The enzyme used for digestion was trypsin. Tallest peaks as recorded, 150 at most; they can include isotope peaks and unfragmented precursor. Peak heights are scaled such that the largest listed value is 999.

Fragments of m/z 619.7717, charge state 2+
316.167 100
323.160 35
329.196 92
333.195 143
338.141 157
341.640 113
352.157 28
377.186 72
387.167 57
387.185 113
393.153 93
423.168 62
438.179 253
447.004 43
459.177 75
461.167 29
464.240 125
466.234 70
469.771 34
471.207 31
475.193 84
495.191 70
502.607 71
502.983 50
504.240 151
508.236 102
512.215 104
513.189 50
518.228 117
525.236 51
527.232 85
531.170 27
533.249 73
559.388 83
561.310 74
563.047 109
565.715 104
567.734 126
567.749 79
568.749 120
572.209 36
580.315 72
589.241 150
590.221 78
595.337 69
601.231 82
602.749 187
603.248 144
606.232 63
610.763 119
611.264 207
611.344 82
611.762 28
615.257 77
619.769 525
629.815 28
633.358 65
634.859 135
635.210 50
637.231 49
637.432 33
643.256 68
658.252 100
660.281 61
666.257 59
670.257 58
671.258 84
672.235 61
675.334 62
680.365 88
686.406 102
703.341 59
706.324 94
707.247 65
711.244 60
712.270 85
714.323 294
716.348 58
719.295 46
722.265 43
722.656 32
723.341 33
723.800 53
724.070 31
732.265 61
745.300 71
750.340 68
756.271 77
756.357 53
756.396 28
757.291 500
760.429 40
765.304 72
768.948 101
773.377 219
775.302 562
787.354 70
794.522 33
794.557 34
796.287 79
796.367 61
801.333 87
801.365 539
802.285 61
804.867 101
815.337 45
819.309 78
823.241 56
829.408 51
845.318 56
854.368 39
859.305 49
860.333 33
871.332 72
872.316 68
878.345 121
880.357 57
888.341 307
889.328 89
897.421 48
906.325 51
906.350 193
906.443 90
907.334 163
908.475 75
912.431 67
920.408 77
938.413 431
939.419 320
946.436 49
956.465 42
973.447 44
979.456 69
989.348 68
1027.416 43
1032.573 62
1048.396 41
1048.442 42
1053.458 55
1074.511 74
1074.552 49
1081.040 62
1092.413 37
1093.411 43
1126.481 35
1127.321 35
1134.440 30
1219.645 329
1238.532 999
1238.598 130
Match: NADHSYSMWK
P(correct): 99%
PTMs: none | Elemental formula: C54H75N15O17S | Error: +8.3 ppm | Share of listed intensity explained: 42% | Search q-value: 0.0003 | Observed mass: 1237.529 Da | Residues whose order the peaks leave open: N1-A2, Y6-S7
Interpreted peaks: y2-NH3 at 316.17, y2 at 333.20, b4 at 438.18, y3 at 464.24, y8-H2O++ at 518.23, y8++ at 527.23, y4-H2O at 533.25, precursor-H2O++ at 610.76, precursor-NH3++ at 611.26, precursor-NH3++ M+1 at 611.76, precursor++ at 619.77, b6-H2O at 670.26, b6-NH3 at 671.26, y5 at 714.32, b7-H2O at 757.29, b7 at 775.30, y6 at 801.37, b8-H2O at 888.34, b8-NH3 at 889.33, b8 at 906.35, y7-H2O at 920.41, y7 at 938.41, y7 M+1 at 939.42, y8 at 1053.46, b9 at 1092.41, b9 M+1 at 1093.41, precursor at 1238.53